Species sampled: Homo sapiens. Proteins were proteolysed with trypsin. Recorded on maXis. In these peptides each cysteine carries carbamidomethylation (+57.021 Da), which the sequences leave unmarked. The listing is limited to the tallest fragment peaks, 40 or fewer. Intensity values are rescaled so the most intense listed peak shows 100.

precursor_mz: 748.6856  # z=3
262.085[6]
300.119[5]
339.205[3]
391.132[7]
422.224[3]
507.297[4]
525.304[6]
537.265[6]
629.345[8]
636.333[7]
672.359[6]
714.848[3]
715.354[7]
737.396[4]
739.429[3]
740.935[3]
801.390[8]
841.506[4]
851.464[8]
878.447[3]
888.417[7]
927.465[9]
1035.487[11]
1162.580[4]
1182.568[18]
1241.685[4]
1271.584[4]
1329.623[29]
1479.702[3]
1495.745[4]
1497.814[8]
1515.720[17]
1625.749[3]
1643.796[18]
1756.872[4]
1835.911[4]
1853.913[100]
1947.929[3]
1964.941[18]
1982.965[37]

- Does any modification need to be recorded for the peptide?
  None to report.

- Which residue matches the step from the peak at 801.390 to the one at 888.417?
  The interval measures 87.027 and matches serine (S), residue mass 87.032.

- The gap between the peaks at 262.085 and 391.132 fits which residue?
  The spacing of 129.047 matches glutamate (E), whose residue mass is 129.043.

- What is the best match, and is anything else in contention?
  TCEPIQSVFFFSGDKYYR
Conf.: 99%

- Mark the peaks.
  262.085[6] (b2)
300.119[5] (n/a)
339.205[3] (PIQ internal)
391.132[7] (b3)
422.224[3] (n/a)
507.297[4] (n/a)
525.304[6] (PIQSV internal)
537.265[6] (n/a)
629.345[8] (y4)
636.333[7] (n/a)
672.359[6] (n/a)
714.848[3] (y11++)
715.354[7] (n/a)
737.396[4] (n/a)
739.429[3] (n/a)
740.935[3] (n/a)
801.390[8] (y6)
841.506[4] (n/a)
851.464[8] (n/a)
878.447[3] (n/a)
888.417[7] (y7)
927.465[9] (y15++)
1035.487[11] (y8)
1162.580[4] (n/a)
1182.568[18] (y9)
1241.685[4] (n/a)
1271.584[4] (n/a)
1329.623[29] (y10)
1479.702[3] (n/a)
1495.745[4] (n/a)
1497.814[8] (n/a)
1515.720[17] (y12)
1625.749[3] (y13-H2O)
1643.796[18] (y13)
1756.872[4] (y14)
1835.911[4] (y15-H2O)
1853.913[100] (y15)
1947.929[3] (n/a)
1964.941[18] (y16-H2O)
1982.965[37] (y16)

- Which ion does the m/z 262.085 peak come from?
  For m/z 262.085, the assignment is b2: the first 2 residues (TC), charge 1+.